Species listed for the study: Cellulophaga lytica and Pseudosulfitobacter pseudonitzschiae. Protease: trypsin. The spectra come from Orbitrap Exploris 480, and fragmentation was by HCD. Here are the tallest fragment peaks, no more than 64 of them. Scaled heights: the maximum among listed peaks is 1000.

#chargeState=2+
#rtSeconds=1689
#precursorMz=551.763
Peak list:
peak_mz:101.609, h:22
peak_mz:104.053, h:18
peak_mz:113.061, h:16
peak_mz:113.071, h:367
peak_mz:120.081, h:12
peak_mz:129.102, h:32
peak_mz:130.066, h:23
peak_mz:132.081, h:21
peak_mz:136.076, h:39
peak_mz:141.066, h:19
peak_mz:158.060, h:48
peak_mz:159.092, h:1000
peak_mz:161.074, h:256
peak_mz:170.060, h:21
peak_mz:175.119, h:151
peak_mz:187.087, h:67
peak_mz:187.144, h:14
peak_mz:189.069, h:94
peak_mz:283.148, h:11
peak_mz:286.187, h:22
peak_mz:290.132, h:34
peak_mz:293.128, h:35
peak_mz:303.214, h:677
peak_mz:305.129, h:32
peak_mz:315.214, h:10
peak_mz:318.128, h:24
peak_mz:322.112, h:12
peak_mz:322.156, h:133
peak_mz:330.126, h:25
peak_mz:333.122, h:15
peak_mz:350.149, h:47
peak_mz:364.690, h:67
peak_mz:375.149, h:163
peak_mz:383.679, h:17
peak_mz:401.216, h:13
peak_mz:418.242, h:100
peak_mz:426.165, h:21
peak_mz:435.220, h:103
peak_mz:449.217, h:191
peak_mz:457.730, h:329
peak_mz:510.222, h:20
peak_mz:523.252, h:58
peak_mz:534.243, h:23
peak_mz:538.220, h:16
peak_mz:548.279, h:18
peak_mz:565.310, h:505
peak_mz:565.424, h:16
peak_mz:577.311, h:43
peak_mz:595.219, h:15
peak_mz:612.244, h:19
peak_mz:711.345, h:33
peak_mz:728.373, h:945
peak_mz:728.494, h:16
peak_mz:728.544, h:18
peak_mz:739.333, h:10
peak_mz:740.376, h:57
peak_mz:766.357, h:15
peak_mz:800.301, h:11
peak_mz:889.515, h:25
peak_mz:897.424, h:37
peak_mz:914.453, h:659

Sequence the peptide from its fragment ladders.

The precursor ion at m/z 551.763 carries charge 2+, so its neutral mass is 1101.511 Da.

y fragments, read from the C-terminus, starting with one water and one proton (19.018):
y1 175.119: +156.101 = R
y2 303.214: +128.095 = K
y3 418.242: +115.028 = D
y4 565.310: +147.068 = F
y5 728.373: +163.063 = Y
y6 914.453: +186.080 = W
From the last y ion to the intact peptide (MH+): 188.07 = perhaps G + M, or S + T (order unknown)

b ladder, read from the N-terminal end, beginning with a proton (1.007):
b2 189.069: +188.062 = perhaps G + M, or S + T (order unknown)
b3 375.149: +186.080 = W
b ion 800.301: +425.152 = a gap, not read here
From the last b ion up to MH+ less water: 284.21 = perhaps K + R (order unknown)

Partial sequence: {188.062}WYFDKR.

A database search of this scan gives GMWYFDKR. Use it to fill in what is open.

GM accounts for the 188.062 gap (calc. 188.062).
Peptide mass: 1101.507 Da (calculated).

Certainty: 99%
Assignments: 104.053 imm. M, 120.081 imm. F, 136.076 imm. Y, 159.092 imm. W, 161.074 a2, 175.119 y1, 189.069 b2, 286.187 y2-NH3, 290.132 internal-MW-CO, 303.214 y2, 318.128 internal-MW, 322.156 internal-WY-CO, 350.149 internal-WY, 364.690 y5^2, 375.149 b3, 401.216 y3-NH3, 418.242 y3, 426.165 internal-YFD, 449.217 y6-NH3^2, 457.730 y6^2, 523.252 y7^2, 548.279 y4-NH3, 565.310 y4, 612.244 internal-WYFD, 711.345 y5-NH3, 728.373 y5, 800.301 b6, 897.424 y6-NH3, 914.453 y6